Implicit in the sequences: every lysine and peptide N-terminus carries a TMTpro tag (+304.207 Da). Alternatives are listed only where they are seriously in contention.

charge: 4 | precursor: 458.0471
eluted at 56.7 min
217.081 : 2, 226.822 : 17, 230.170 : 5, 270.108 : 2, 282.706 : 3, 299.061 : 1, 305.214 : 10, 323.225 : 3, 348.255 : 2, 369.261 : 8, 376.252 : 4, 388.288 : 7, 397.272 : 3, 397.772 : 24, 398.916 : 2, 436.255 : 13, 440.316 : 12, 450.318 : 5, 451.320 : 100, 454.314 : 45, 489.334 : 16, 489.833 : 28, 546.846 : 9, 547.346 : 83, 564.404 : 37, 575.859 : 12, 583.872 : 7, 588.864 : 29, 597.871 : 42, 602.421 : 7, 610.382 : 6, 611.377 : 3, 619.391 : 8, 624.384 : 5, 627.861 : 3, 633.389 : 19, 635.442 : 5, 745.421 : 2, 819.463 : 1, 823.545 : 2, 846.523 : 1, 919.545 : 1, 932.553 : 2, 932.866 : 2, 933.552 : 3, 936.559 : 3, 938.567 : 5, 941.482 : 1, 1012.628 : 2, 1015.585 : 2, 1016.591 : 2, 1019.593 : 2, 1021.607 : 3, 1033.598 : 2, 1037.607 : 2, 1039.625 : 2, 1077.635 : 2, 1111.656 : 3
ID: KGLADTALK
Assignment confidence: 0.99
Modified residues: only the fixed ones; Elemental formula: C64[13C]21H148N14[15N]6O22; Theoretical neutral mass: 1828.1604 Da; Precursor error: -0.6 ppm; Matched intensity: 70%; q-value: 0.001; From protein: DNA-directed RNA polymerase subunit beta' (rpoC, Q6MJ10); Location: 767-775; Organism: Bdellovibrio bacteriovorus; Neutral mass: 1828.159 Da; Residues whose order the peaks leave open: none
Interpreted peaks: internal-DT 217.081; y2++ 282.706; whole tag 305.214; b1++ 369.261; b2++ 397.772; y1 451.320; b3++ 454.314; b4++ 489.833; b5++ 547.346; y2 564.404; b6-H2O++ 588.864; b6++ 597.871; b7-H2O++ 624.384; b7++ 633.389; y3 635.442

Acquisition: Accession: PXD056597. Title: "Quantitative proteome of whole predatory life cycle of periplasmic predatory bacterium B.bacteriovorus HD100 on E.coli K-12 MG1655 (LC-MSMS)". Organism of origin: Bdellovibrio bacteriovorus HD100. Sample details: strain: HD100 and K-12 MG1655; material: cell pellet; genotype: wild type; medium: Ca/HEPES buffer. Proteolysis: trypsin. Mass spectrometer used: Orbitrap Fusion Lumos.